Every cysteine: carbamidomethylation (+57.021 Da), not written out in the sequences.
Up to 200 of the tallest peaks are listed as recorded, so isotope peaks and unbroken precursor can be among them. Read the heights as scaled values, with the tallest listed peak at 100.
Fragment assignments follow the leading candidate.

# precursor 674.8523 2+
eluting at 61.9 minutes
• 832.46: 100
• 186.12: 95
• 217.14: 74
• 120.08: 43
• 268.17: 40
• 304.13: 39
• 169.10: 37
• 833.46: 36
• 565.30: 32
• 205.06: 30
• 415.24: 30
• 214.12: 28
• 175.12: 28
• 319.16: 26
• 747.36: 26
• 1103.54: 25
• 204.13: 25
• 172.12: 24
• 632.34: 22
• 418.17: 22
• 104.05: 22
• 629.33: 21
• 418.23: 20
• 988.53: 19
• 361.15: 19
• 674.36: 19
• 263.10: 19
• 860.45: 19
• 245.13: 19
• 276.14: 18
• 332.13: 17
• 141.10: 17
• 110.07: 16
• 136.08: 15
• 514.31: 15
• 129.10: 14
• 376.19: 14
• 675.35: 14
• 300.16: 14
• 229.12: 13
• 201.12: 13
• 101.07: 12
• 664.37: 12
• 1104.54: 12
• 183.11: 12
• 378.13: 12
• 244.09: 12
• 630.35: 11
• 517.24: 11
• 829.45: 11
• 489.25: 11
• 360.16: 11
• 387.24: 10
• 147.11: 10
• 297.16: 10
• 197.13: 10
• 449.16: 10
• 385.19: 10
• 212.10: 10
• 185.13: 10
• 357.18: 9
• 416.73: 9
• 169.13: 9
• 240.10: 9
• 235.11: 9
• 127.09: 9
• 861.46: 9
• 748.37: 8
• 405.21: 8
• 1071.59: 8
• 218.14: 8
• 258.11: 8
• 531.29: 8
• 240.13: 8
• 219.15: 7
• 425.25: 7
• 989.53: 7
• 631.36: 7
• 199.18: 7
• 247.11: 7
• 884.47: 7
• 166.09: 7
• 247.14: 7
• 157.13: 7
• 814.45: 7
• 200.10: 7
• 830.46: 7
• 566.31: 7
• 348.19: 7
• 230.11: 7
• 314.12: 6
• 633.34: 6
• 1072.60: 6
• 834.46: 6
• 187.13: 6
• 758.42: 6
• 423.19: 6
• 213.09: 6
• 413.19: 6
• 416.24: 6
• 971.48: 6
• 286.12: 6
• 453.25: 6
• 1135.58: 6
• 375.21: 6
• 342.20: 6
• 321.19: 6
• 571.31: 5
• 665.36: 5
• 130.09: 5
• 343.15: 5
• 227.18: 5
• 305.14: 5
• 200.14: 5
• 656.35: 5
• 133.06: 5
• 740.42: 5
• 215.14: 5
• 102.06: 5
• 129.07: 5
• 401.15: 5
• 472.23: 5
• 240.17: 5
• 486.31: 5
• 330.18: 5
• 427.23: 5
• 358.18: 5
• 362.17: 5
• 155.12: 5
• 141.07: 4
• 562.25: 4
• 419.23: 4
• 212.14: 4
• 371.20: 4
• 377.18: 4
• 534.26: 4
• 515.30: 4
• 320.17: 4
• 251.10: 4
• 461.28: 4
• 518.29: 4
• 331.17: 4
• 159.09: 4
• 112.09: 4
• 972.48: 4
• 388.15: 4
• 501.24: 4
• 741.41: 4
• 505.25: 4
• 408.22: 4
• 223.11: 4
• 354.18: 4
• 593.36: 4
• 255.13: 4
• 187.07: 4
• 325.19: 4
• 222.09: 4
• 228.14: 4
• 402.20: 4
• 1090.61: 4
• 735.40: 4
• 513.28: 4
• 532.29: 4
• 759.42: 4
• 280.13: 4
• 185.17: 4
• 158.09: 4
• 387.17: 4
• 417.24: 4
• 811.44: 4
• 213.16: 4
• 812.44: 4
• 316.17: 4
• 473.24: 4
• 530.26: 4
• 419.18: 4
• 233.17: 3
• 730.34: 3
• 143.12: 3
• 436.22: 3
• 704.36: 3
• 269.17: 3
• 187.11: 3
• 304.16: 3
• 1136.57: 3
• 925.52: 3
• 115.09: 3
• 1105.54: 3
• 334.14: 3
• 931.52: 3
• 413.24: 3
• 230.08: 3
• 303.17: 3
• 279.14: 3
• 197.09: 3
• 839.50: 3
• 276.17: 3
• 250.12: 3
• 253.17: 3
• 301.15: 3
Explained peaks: 104.05: M immonium | 120.08: F immonium | 129.10: y1-H2O | 130.09: y1-NH3 | 147.11: y1 | 186.12: a2 | 187.11: y2-NH3 | 187.13: a2 M+1 | 197.09: b2-NH3 | 204.13: y2 | 214.12: b2 | 268.17: VPA internal | 297.16: b3-CH4SO | 304.13: VM[+15.9949]G internal | 305.14: VM[+15.9949]G internal M+1 | 319.16: y3 | 320.17: y3 M+1 | 325.19: GVPA internal | 343.15: b3-H2O | 354.18: b4-CH4SO | 361.15: b3 | 401.15: b4-NH3 | 408.22: y8-NH3 2+ | 415.24: PAVF internal | 416.24: PAVF internal M+1 | 416.73: y8 2+ | 417.24: y8 2+ M+1 | 418.17: b4 | 418.23: y4 | 419.18: b4 M+1 | 419.23: y4 M+1 | 453.25: b5-CH4SO | 514.31: PAVFV internal | 515.30: PAVFV internal M+1 | 565.30: y5 | 566.31: y5 M+1 | 629.33: PAVFVN[+0.9840] internal | 664.37: y6 | 832.46: y8 | 833.46: y8 M+1 | 834.46: y8 M+2 | 931.52: y9 | 1071.59: y11-CH4SO | 1072.60: y11-CH4SO M+1 | 1135.58: y11
Best hit: NVM[+15.9949]GVPAVFVN[+0.9840]GK
Confidence: almost certain
Modified residues: oxidation on M3 and deamidation on N11; Theoretical neutral mass: 1347.6857 Da; Precursor mass error: +3.2 ppm; Share of listed intensity explained: 38%; Precursor neutral mass: 1347.690 Da; Residues the ladder does not order: N1-V2, P6-A7

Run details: The digestion used trypsin. Note that the data were acquired on Q Exactive HF with HCD fragmentation.